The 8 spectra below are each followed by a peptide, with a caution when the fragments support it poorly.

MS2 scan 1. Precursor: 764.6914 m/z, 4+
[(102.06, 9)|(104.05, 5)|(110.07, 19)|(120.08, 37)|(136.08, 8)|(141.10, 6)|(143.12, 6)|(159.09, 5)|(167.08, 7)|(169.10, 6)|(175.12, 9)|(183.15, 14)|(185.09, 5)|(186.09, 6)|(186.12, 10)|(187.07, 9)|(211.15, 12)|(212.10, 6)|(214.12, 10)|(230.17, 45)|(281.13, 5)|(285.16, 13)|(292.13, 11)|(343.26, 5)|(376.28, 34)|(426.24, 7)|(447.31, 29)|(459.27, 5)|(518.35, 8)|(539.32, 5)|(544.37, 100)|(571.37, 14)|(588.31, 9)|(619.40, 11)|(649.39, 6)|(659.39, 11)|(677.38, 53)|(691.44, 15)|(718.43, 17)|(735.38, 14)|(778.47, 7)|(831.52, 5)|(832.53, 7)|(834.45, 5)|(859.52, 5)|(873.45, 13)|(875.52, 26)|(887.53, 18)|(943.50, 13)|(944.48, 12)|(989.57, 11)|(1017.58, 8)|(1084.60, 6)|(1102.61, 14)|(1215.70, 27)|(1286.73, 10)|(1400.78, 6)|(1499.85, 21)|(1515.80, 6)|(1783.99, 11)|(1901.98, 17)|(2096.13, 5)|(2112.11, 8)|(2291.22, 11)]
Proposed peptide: (+229.16)-VDLQAPTREEFLAGEP(+15.99)LVILTAAK(+229.16) (0.35)
Ion assignments:
[(102.06, 9) immonium E|(104.05, 5) ?|(110.07, 19) ?|(120.08, 37) immonium F|(136.08, 8) ?|(141.10, 6) ?|(143.12, 6) ?|(159.09, 5) ?|(167.08, 7) ?|(169.10, 6) ?|(175.12, 9) ?|(183.15, 14) ?|(185.09, 5) ?|(186.09, 6) ?|(186.12, 10) ?|(187.07, 9) ?|(211.15, 12) ?|(212.10, 6) ?|(214.12, 10) ?|(230.17, 45) whole tag|(281.13, 5) ?|(285.16, 13) ?|(292.13, 11) ?|(343.26, 5) ?|(376.28, 34) y1|(426.24, 7) ?|(447.31, 29) y2|(459.27, 5) ?|(518.35, 8) y3|(539.32, 5) ?|(544.37, 100) ?|(571.37, 14) ?|(588.31, 9) ?|(619.40, 11) y4|(649.39, 6) ?|(659.39, 11) ?|(677.38, 53) ?|(691.44, 15) ?|(718.43, 17) ?|(735.38, 14) ?|(778.47, 7) ?|(831.52, 5) ?|(832.53, 7) ?|(834.45, 5) ?|(859.52, 5) ?|(873.45, 13) ?|(875.52, 26) ?|(887.53, 18) ?|(943.50, 13) b15++|(944.48, 12) ?|(989.57, 11) ?|(1017.58, 8) ?|(1084.60, 6) ?|(1102.61, 14) ?|(1215.70, 27) ?|(1286.73, 10) ?|(1400.78, 6) ?|(1499.85, 21) ?|(1515.80, 6) b11|(1783.99, 11) ?|(1901.98, 17) ?|(2096.13, 5) ?|(2112.11, 8) b17|(2291.22, 11) ?]

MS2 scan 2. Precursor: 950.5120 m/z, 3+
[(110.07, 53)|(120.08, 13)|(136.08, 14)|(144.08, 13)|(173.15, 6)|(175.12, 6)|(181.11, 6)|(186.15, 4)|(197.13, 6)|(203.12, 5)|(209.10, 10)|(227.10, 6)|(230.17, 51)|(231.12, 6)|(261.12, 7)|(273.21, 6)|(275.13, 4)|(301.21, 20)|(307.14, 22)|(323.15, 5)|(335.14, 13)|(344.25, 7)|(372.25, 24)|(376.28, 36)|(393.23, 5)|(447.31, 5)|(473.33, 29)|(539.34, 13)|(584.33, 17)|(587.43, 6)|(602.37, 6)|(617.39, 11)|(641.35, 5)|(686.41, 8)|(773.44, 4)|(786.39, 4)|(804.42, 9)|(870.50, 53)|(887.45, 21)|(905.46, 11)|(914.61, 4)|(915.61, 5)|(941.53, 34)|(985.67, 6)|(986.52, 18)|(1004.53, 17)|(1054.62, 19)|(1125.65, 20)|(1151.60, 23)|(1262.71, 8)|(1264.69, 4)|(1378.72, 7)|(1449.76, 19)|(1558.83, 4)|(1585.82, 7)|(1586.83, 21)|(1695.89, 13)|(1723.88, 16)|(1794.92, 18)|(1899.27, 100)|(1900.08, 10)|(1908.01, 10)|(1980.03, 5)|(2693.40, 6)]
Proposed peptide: (+229.16)-AAPDGYTVFIGGAHHAIAPSFYK(+229.16) picked at isotope +1 (0.99)
Modified residues: a TMT 6/10/11-plex tag on the N-terminus and a TMT 6/10/11-plex tag on K23; Calculated mass: 2847.5114 Da; Share of listed intensity explained: 68%; Cleavages seen: 20 of 22; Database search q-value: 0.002; Protein match: Probable extra-cytoplasmic solute receptor (H16_A2980, Q0K7G5)
Ion assignments:
[(110.07, 53) immonium H|(120.08, 13) immonium F|(136.08, 14) immonium Y|(144.08, 13) ?|(173.15, 6) ?|(175.12, 6) ?|(181.11, 6) AH-CO internal|(186.15, 4) ?|(197.13, 6) ?|(203.12, 5) ?|(209.10, 10) AH internal|(227.10, 6) ?|(230.17, 51) whole tag|(231.12, 6) ?|(261.12, 7) ?|(273.21, 6) a1|(275.13, 4) HH internal|(301.21, 20) b1|(307.14, 22) ?|(323.15, 5) ?|(335.14, 13) ?|(344.25, 7) a2|(372.25, 24) b2|(376.28, 36) y1|(393.23, 5) HAIA internal|(447.31, 5) ?|(473.33, 29) ?|(539.34, 13) y2|(584.33, 17) b4|(587.43, 6) ?|(602.37, 6) ?|(617.39, 11) ?|(641.35, 5) b5|(686.41, 8) y3|(773.44, 4) y4|(786.39, 4) ?|(804.42, 9) b6|(870.50, 53) y5|(887.45, 21) b7-H2O|(905.46, 11) b7|(914.61, 4) ?|(915.61, 5) ?|(941.53, 34) y6|(985.67, 6) ?|(986.52, 18) b8-H2O|(1004.53, 17) b8|(1054.62, 19) y7|(1125.65, 20) y8|(1151.60, 23) b9|(1262.71, 8) y9|(1264.69, 4) b10|(1378.72, 7) b12|(1449.76, 19) b13|(1558.83, 4) a14|(1585.82, 7) ?|(1586.83, 21) b14|(1695.89, 13) a15|(1723.88, 16) b15|(1794.92, 18) b16|(1899.27, 100) ?|(1900.08, 10) ?|(1908.01, 10) b17|(1980.03, 5) ?|(2693.40, 6) ?]

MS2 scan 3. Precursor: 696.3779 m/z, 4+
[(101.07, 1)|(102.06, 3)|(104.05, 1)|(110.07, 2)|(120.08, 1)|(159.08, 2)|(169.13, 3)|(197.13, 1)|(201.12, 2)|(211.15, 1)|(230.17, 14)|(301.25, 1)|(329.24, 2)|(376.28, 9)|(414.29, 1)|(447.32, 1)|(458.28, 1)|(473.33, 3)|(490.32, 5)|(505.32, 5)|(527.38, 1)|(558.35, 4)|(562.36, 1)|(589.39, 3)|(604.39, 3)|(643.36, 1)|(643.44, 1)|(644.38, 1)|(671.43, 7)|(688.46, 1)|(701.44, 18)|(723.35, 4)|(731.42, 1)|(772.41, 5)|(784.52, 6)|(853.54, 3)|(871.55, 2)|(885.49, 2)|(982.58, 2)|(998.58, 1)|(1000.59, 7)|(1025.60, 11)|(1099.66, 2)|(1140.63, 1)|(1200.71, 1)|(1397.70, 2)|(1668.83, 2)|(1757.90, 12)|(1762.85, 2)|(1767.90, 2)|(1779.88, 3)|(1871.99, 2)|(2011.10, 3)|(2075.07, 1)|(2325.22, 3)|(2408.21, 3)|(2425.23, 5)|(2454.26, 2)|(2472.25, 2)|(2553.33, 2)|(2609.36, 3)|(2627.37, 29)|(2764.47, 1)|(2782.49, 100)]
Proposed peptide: (+229.16)-VEGQELLVMREEDIMAVVNK(+229.16) plus a sodium ion in place of a proton (+21.982 Da), site not determined (0.90)
Protein match: Co-chaperonin GroES (groES, Q0KDR8)
Ion assignments:
[(101.07, 1) immonium Q|(102.06, 3) immonium E|(104.05, 1) immonium M|(110.07, 2) ?|(120.08, 1) ?|(159.08, 2) ?|(169.13, 3) ?|(197.13, 1) ?|(201.12, 2) ?|(211.15, 1) ?|(230.17, 14) whole tag|(301.25, 1) a1|(329.24, 2) b1|(376.28, 9) y1|(414.29, 1) ?|(447.32, 1) ?|(458.28, 1) b2|(473.33, 3) ?|(490.32, 5) y2|(505.32, 5) ?|(527.38, 1) ?|(558.35, 4) ?|(562.36, 1) ?|(589.39, 3) y3|(604.39, 3) ?|(643.36, 1) b4|(643.44, 1) ?|(644.38, 1) ?|(671.43, 7) y4-NH3|(688.46, 1) y4|(701.44, 18) ?|(723.35, 4) ?|(731.42, 1) ?|(772.41, 5) b5|(784.52, 6) ?|(853.54, 3) ?|(871.55, 2) ?|(885.49, 2) b6|(982.58, 2) ?|(998.58, 1) b7|(1000.59, 7) ?|(1025.60, 11) ?|(1099.66, 2) ?|(1140.63, 1) y8|(1200.71, 1) ?|(1397.70, 2) ?|(1668.83, 2) y12-NH3|(1757.90, 12) ?|(1762.85, 2) b13-NH3|(1767.90, 2) y13-NH3|(1779.88, 3) b13|(1871.99, 2) ?|(2011.10, 3) y15|(2075.07, 1) ?|(2325.22, 3) y18|(2408.21, 3) ?|(2425.23, 5) ?|(2454.26, 2) y19|(2472.25, 2) ?|(2553.33, 2) ?|(2609.36, 3) ?|(2627.37, 29) ?|(2764.47, 1) ?|(2782.49, 100) precursor]

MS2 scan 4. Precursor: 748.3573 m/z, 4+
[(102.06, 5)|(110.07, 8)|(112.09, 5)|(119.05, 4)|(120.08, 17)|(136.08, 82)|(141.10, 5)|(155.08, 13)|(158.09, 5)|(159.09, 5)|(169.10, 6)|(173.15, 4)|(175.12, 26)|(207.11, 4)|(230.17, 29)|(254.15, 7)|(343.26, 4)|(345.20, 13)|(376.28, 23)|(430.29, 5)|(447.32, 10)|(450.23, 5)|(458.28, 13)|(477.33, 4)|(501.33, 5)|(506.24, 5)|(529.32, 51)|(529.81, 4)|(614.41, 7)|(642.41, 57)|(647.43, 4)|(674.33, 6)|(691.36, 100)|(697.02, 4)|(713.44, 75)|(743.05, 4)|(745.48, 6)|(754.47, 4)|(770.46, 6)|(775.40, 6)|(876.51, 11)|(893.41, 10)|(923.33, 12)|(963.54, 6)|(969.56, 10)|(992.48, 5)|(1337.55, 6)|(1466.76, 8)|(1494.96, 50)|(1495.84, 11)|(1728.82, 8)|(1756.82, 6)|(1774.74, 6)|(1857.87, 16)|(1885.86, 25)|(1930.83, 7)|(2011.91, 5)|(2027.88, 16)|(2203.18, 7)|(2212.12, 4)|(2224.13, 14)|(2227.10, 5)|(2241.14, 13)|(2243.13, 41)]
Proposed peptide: (+229.16)-DLALAYSPGVAAAC(+57.02)EEIVSDPANSFR with a calcium ion in place of two protons (+37.947 Da); the site is not settled (0.90)
Protein match: Malic enzyme (NAD-binding) (maeA, Q0K6Z3)
Ion assignments:
[(102.06, 5) immonium E|(110.07, 8) ?|(112.09, 5) immonium R-NH3|(119.05, 4) ?|(120.08, 17) immonium F|(136.08, 82) immonium Y|(141.10, 5) PA-CO internal|(155.08, 13) PG internal|(158.09, 5) y1-NH3|(159.09, 5) ?|(169.10, 6) PA internal|(173.15, 4) ?|(175.12, 26) y1|(207.11, 4) ?|(230.17, 29) whole tag|(254.15, 7) PGV internal|(343.26, 4) ?|(345.20, 13) b1|(376.28, 23) ?|(430.29, 5) a2|(447.32, 10) ?|(450.23, 5) ?|(458.28, 13) b2|(477.33, 4) ?|(501.33, 5) a3|(506.24, 5) y4-NH3|(529.32, 51) b3|(529.81, 4) ?|(614.41, 7) a4|(642.41, 57) b4|(647.43, 4) ?|(674.33, 6) y6-NH3|(691.36, 100) y6|(697.02, 4) ?|(713.44, 75) b5|(743.05, 4) ?|(745.48, 6) ?|(754.47, 4) ?|(770.46, 6) ?|(775.40, 6) ?|(876.51, 11) b6|(893.41, 10) y8|(923.33, 12) ?|(963.54, 6) b7|(969.56, 10) ?|(992.48, 5) y9|(1337.55, 6) ?|(1466.76, 8) ?|(1494.96, 50) ?|(1495.84, 11) ?|(1728.82, 8) a15|(1756.82, 6) b15|(1774.74, 6) y16|(1857.87, 16) a16|(1885.86, 25) b16|(1930.83, 7) y18|(2011.91, 5) ?|(2027.88, 16) y19|(2203.18, 7) ?|(2212.12, 4) ?|(2224.13, 14) ?|(2227.10, 5) ?|(2241.14, 13) ?|(2243.13, 41) ?]

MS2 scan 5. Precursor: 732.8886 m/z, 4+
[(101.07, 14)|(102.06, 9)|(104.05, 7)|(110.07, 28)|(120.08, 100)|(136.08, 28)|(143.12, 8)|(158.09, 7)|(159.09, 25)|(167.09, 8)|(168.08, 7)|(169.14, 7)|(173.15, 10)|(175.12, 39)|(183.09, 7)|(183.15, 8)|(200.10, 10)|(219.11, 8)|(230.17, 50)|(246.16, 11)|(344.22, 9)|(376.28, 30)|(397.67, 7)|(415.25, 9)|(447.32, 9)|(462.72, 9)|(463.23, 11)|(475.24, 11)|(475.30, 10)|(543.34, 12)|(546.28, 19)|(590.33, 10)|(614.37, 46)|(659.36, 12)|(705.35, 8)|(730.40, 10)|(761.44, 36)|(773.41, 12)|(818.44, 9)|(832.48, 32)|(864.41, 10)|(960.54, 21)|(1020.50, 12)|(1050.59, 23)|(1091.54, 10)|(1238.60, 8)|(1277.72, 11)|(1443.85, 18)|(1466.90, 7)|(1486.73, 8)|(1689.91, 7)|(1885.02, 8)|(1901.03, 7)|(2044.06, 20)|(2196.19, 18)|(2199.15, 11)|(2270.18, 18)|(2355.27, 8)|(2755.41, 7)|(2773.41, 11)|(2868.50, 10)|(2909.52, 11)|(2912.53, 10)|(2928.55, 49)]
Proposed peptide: unidentified

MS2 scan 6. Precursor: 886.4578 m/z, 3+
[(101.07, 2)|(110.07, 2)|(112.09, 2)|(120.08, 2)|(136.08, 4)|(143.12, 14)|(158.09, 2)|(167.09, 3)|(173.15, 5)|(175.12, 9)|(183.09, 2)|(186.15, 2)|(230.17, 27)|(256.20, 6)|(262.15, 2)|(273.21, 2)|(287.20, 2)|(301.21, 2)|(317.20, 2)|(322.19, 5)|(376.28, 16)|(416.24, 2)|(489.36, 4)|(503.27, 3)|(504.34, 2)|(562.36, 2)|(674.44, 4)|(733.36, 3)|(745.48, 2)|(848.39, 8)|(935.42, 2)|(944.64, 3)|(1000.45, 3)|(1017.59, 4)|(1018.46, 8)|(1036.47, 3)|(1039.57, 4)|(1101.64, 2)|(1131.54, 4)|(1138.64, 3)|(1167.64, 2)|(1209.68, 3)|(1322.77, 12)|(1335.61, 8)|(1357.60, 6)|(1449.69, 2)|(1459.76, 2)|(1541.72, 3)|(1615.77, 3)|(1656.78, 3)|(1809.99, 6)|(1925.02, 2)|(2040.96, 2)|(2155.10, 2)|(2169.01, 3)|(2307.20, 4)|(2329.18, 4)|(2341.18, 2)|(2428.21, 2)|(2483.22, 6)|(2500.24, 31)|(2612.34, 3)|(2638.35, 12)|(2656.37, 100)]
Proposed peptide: unidentified

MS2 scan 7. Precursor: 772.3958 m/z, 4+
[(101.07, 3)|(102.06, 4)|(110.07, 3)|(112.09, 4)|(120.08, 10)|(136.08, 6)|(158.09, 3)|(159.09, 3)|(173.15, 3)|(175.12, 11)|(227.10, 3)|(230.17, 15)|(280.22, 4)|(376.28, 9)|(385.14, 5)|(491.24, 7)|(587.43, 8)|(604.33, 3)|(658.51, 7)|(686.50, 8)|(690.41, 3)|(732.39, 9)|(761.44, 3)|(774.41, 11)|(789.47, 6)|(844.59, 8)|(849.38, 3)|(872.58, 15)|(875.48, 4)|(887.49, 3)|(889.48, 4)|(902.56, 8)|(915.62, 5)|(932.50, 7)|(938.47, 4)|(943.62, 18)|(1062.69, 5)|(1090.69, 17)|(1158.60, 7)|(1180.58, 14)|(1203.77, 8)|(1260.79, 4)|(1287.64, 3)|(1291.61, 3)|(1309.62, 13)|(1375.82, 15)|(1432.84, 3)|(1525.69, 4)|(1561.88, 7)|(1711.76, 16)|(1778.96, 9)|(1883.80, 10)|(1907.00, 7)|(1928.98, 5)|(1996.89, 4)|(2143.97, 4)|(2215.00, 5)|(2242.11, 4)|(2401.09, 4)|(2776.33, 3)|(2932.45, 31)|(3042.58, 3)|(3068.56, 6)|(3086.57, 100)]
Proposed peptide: (+229.16)-K(+229.16)VWAFLGDGETDEPESLGAIGMAGR, carrying a sodium ion in place of a proton (+21.982 Da) at an undetermined site (0.90)
Protein match: Pyruvate dehydrogenase E1 component (pdhA, Q59097)
Ion assignments:
[(101.07, 3) ?|(102.06, 4) immonium E|(110.07, 3) ?|(112.09, 4) immonium R-NH3|(120.08, 10) immonium F|(136.08, 6) ?|(158.09, 3) y1-NH3|(159.09, 3) immonium W|(173.15, 3) ?|(175.12, 11) y1|(227.10, 3) PE internal|(230.17, 15) whole tag|(280.22, 4) ?|(376.28, 9) ?|(385.14, 5) ?|(491.24, 7) y5|(587.43, 8) b1|(604.33, 3) y6|(658.51, 7) a2|(686.50, 8) b2|(690.41, 3) ?|(732.39, 9) y8|(761.44, 3) ?|(774.41, 11) ?|(789.47, 6) ?|(844.59, 8) a3|(849.38, 3) ?|(872.58, 15) b3|(875.48, 4) ?|(887.49, 3) ?|(889.48, 4) b12++|(902.56, 8) ?|(915.62, 5) a4|(932.50, 7) y10|(938.47, 4) ?|(943.62, 18) b4|(1062.69, 5) a5|(1090.69, 17) b5|(1158.60, 7) y12|(1180.58, 14) ?|(1203.77, 8) b6|(1260.79, 4) b7|(1287.64, 3) ?|(1291.61, 3) y13-H2O|(1309.62, 13) y13|(1375.82, 15) b8|(1432.84, 3) b9|(1525.69, 4) y15|(1561.88, 7) b10|(1711.76, 16) y17|(1778.96, 9) ?|(1883.80, 10) y19|(1907.00, 7) ?|(1928.98, 5) b13|(1996.89, 4) y20|(2143.97, 4) y21|(2215.00, 5) y22|(2242.11, 4) b16|(2401.09, 4) y23|(2776.33, 3) ?|(2932.45, 31) ?|(3042.58, 3) ?|(3068.56, 6) ?|(3086.57, 100) precursor]

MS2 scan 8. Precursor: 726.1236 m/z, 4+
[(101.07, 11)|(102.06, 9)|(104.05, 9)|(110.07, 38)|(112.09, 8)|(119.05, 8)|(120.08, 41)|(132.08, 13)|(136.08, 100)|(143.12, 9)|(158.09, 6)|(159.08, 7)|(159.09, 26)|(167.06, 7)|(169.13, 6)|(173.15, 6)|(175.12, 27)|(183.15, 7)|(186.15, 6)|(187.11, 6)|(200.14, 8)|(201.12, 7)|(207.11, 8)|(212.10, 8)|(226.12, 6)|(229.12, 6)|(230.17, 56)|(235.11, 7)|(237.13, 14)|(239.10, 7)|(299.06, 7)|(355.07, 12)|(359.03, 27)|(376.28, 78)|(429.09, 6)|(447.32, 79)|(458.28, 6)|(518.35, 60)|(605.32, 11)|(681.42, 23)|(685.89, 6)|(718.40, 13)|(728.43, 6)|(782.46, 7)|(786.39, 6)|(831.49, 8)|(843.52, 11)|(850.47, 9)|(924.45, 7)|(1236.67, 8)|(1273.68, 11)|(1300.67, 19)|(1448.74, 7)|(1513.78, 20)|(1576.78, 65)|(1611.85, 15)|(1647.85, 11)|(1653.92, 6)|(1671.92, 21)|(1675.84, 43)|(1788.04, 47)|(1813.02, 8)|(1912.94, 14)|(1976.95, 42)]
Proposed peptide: (+229.16)-EVM(+15.99)LLGMGSHFEVWDAATYAAK(+229.16) picked at isotope +1 (0.99)
Modified residues: a TMT 6/10/11-plex tag on the N-terminus, oxidation on M3 and a TMT 6/10/11-plex tag on K22; Calculated mass: 2899.4654 Da; Share of listed intensity explained: 68%; Cleavages seen: 13 of 21; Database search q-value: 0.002; Protein match: Transcriptional regulator MraZ (mraZ, A0AAE6DH78)
Ion assignments:
[(101.07, 11) ?|(102.06, 9) immonium E|(104.05, 9) immonium M|(110.07, 38) immonium H|(112.09, 8) ?|(119.05, 8) ?|(120.08, 41) immonium F|(132.08, 13) ?|(136.08, 100) immonium Y|(143.12, 9) ?|(158.09, 6) ?|(159.08, 7) ?|(159.09, 26) immonium W|(167.06, 7) ?|(169.13, 6) ?|(173.15, 6) ?|(175.12, 27) ?|(183.15, 7) ?|(186.15, 6) ?|(187.11, 6) ?|(200.14, 8) ?|(201.12, 7) EV-CO internal|(207.11, 8) YA-CO internal|(212.10, 8) ?|(226.12, 6) ?|(229.12, 6) EV internal|(230.17, 56) whole tag|(235.11, 7) YA internal|(237.13, 14) ?|(239.10, 7) ?|(299.06, 7) ?|(355.07, 12) ?|(359.03, 27) ?|(376.28, 78) y1|(429.09, 6) ?|(447.32, 79) y2|(458.28, 6) b2|(518.35, 60) y3|(605.32, 11) b3|(681.42, 23) y4|(685.89, 6) ?|(718.40, 13) b4|(728.43, 6) ?|(782.46, 7) y5|(786.39, 6) ?|(831.49, 8) b5|(843.52, 11) ?|(850.47, 9) ?|(924.45, 7) ?|(1236.67, 8) b10-CH4SO|(1273.68, 11) ?|(1300.67, 19) b10|(1448.74, 7) ?|(1513.78, 20) ?|(1576.78, 65) b12|(1611.85, 15) b13-CH4SO|(1647.85, 11) a13|(1653.92, 6) ?|(1671.92, 21) ?|(1675.84, 43) b13|(1788.04, 47) ?|(1813.02, 8) ?|(1912.94, 14) b15-CH4SO|(1976.95, 42) b15]

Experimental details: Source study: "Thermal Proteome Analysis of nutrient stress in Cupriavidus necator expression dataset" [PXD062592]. Sample origin: Cupriavidus necator H16. The proteins underwent trypsin digestion. Instrument | Q Exactive. Fragment m/z values are singly charged equivalents where a charge could be assigned, and as recorded otherwise.